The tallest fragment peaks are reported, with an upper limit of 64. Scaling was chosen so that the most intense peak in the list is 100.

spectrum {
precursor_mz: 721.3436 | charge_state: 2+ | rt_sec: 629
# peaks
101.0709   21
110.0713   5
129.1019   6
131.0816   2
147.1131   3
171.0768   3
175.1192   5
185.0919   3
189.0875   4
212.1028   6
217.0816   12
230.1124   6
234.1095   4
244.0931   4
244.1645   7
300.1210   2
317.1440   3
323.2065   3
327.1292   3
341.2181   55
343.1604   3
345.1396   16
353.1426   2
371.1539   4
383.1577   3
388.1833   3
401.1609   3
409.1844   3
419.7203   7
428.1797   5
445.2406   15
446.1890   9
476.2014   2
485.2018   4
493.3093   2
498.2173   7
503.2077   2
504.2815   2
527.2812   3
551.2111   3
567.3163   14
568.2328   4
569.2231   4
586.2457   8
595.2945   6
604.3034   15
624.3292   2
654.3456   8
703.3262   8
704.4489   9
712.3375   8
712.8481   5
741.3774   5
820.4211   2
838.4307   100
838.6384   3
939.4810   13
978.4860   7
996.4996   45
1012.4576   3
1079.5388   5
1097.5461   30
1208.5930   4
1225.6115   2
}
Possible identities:
1. TDQTGTPSSPEPPK (confident)
Calculated mass: 1440.6733 Da | Precursor mass error: -0.4 ppm | Explained intensity: 81% | Backbone bonds with an ion: 11 of 13 | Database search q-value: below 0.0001 | Observed mass: 1440.673 Da
Fragment assignments: 101.0709: Q immonium | 129.1019: y1-H2O | 147.1131: y1 | 185.0919: int(PS) | 189.0875: a2 | 212.1028: int(QT-H2O) | 217.0816: b2 | 230.1124: int(QT) | 244.0931: int(DQ) | 244.1645: y2 | 317.1440: a3 | 323.2065: y3-H2O | 327.1292: b3-H2O | 341.2181: y3 | 343.1604: int(GTPS) | 345.1396: b3 | 388.1833: int(QTGT) | 419.7203: y8²⁺ | 428.1797: b4-H2O | 446.1890: b4 | 485.2018: b5-H2O | 498.2173: int(PSSPE) | 503.2077: b5 | 567.3163: y5 | 586.2457: b6-H2O | 604.3034: y12-H2O²⁺ | 654.3456: y6 | 712.3375: precursor-H2O²⁺ | 741.3774: y7 | 820.4211: y8-H2O | 838.4307: y8 | 939.4810: y9 | 978.4860: y10-H2O | 996.4996: y10 | 1079.5388: y11-H2O | 1097.5461: y11 | 1208.5930: y12-NH3 | 1225.6115: y12

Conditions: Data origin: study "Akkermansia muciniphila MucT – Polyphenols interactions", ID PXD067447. The material is from Akkermansia muciniphila ATCC BAA-835. Sample conditions: strain: MucT (ATCC BAA-835); material: cells; medium: basal medium; treatment: vehicle control; time: 12 h. Protein cleavage by trypsin. The fragmentation method was HCD, and the measurements were made on Orbitrap Exploris 480.